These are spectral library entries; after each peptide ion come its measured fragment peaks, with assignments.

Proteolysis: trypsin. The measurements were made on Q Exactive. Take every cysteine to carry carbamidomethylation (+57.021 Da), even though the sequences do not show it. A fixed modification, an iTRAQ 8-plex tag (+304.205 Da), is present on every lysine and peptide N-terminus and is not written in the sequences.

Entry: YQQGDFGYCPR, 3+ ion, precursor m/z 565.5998
101.024 6
101.071 50 Q immonium
103.054 8
112.087 5 R-17 immonium
129.065 17
133.043 9 C(cam) immonium
136.075 100 Y immonium
139.086 5
141.093 16
143.101 31
145.099 9
145.109 9
147.108 19
149.116 8
153.108 24
158.092 9 y1-17
159.091 29
159.103 7
161.110 8
163.110 7
175.118 63 y1
186.138 5
188.146 8
193.097 6
201.181 20
203.182 6
205.191 7
219.192 10
235.108 6
240.097 6
255.144 39 y2-17
272.171 28 y2
283.103 7
304.226 5
305.208 32 whole tag
323.218 8
344.170 6
391.246 40
392.238 6
406.255 5
415.175 9 y3-17
424.265 18
432.201 17 y3
440.275 23 a1
468.272 96 b1
485.298 15
524.259 35
595.262 18 y4
596.332 42 b2
606.340 33
607.329 7
613.352 5
639.290 7
652.286 77 y5
799.351 54 y6
825.387 33
896.432 10 b5
914.375 7 y7
953.406 6
971.399 18 y8
972.399 19 y8 M+1
983.474 8
Confidence in the match: high

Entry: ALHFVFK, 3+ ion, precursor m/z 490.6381
110.071 100 H immonium
141.093 3
143.101 5
145.099 1
145.109 3
147.109 4
149.116 1
159.103 2
161.110 1
163.110 1
166.102 2
175.119 3
201.182 8
203.183 7
205.190 2
219.149 6
219.191 7
221.194 4
223.200 2
257.139 1 int(HF-28)
285.134 2 int(HF)
299.699 5 y2^2
305.208 4 whole tag
313.195 2
313.697 35 b3^2
348.250 1 a1
373.233 3
376.244 39 b1
380.199 1
387.230 8 b4^2
437.264 1
451.315 12 y1
461.332 5 a2
488.327 1
598.383 19 y2
626.387 10 b3
697.446 6 y3
844.517 2 y4
Confidence in the match: fairly high

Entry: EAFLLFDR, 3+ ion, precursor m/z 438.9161
102.055 3 E immonium
103.054 12
112.087 5 R-17 immonium
130.097 3
139.086 3
141.093 2
141.103 2
143.101 7
145.109 8
147.108 2
149.116 3
153.108 21
157.108 2 y1-18
158.055 7
158.092 14 y1-17
159.092 2
166.101 7
175.119 79 y1
191.118 8
199.180 12 int(LL-28)
201.182 8
203.184 2
217.097 3
219.112 2 y3^2
219.192 7
227.175 6 int(LL)
230.115 2
233.165 21 int(FL-28)
235.108 2 int(FD-28)
241.101 2
255.108 2
261.099 2
261.159 6 int(FL)
263.102 7 int(FD)
273.118 20 y2-17
290.146 13 y2
305.208 7
406.257 7 a1
420.187 11 y3-17
433.248 6 precursor-17^3
434.251 97 b1
437.213 59 y3
451.315 3
477.292 16 a2
487.278 2 b2-18
504.283 3
505.288 100 b2
550.298 67 y4
624.359 25 a3
652.357 44 b3
663.381 28 y5
765.437 6 b4
766.450 2
810.444 6 y6
881.486 2 y7
Confidence in the match: high

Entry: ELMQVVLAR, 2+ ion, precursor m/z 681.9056
101.071 6 Q immonium
102.055 6 E immonium
104.053 7 M immonium
110.071 5
136.076 5
137.307 4
139.086 7
141.093 5
143.101 9
145.100 4
145.109 7
147.108 6
149.116 5
158.092 6 y1-17
161.110 5
163.098 8
166.101 16
167.055 6
175.119 68 y1
192.492 4
201.183 32
203.119 5
203.183 14
205.191 9
219.192 20
223.200 5
225.043 19
229.129 9 y2-17
239.094 22
259.093 7
260.105 7 int(MQ)
261.099 7
299.062 7
305.211 7 whole tag
328.372 6
329.155 6
339.693 5
359.239 7 y3
373.190 6 int(LMQ)
403.719 5
434.251 62 b1
451.317 18
458.308 7 y4
547.334 18 b2
557.372 15 y5
678.374 7 b3
685.435 19 y6
806.429 28 b4
816.473 20 y7
905.501 20 b5
929.558 34 y8
1004.568 7 b6
1058.600 100
1060.592 6
1144.627 7
1214.702 10
1216.689 14
1218.707 26
1219.689 14
Confidence in the match: high

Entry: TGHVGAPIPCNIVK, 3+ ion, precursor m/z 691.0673
110.071 56 H immonium
133.042 5 C(cam) immonium
139.086 12
141.092 11
141.101 7
143.100 19
145.099 11
145.109 13
147.108 14
149.116 13
157.097 5 int(VG)
166.101 29
174.130 22
175.119 9
183.149 29
201.182 42
203.183 12
205.189 18
219.192 30
221.193 13
223.200 11
230.095 26 int(PC-28)
258.090 33 int(PC)
275.080 8 int(CN)
281.124 11
286.673 28
300.670 61 b3^2
305.209 14 whole tag
350.205 10 b4^2
362.227 8
372.133 52
378.716 81 b5^2
388.244 5
400.236 14
401.215 12
406.254 5 b1
414.233 100 b6^2
434.246 12
451.313 74 y1
457.223 13
462.758 10 b7^2
463.275 29 b2
485.215 18 int(IPCN)
505.304 12
517.798 12 y6^2
519.301 11 b8^2
521.281 5
550.382 57 y2
572.340 19 a3
600.334 50 b3
663.465 13 y3
699.401 20 b4
756.422 21 b5
777.507 17 y4
799.462 10 a6
827.458 45 b6
937.530 7 y5
1009.592 15 a8
1010.613 5
1034.592 27 y6
1037.603 19 b8
1038.588 13
1075.574 9
1076.640 11
Confidence in the match: high